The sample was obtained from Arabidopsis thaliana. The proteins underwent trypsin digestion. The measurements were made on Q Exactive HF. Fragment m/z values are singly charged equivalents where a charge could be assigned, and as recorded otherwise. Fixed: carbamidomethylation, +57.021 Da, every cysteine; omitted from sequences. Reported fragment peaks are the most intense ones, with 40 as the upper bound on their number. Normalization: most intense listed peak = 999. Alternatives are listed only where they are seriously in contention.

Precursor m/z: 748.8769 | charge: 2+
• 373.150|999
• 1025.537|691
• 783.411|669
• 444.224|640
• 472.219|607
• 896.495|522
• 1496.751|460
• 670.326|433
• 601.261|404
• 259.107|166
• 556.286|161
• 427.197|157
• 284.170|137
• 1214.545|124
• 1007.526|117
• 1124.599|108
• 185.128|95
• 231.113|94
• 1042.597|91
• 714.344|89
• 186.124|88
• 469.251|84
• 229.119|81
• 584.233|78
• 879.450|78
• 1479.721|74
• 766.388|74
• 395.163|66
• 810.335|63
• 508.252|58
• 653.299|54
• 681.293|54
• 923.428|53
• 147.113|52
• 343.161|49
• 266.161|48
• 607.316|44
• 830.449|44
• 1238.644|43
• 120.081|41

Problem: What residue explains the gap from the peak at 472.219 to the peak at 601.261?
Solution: Observed difference: 129.042. Matching residue: glutamate (E). Residue mass: 129.043.

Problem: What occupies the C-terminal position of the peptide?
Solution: Residue: lysine (K).

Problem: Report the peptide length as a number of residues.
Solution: Residues: 13.

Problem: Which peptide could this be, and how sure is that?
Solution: [Gln->pyro-Glu]-QFNVEILNSGQHK (99%)

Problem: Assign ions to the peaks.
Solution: imm(F) 120.081 | y1 147.113 | int(VE) 229.119 | a2 231.113 | b2 259.107 | y2-H2O 266.161 | y2 284.170 | int(NVE) 343.161 | b3 373.150 | a4 444.224 | y4 469.251 | b4 472.219 | y5 556.286 | b5-NH3 584.233 | b5 601.261 | y6-NH3 653.299 | y6 670.326 | b6 714.344 | y7-NH3 766.388 | y7 783.411 | y8 896.495 | y9-H2O 1007.526 | y9 1025.537 | y10 1124.599 | y11 1238.644 | parent 1496.751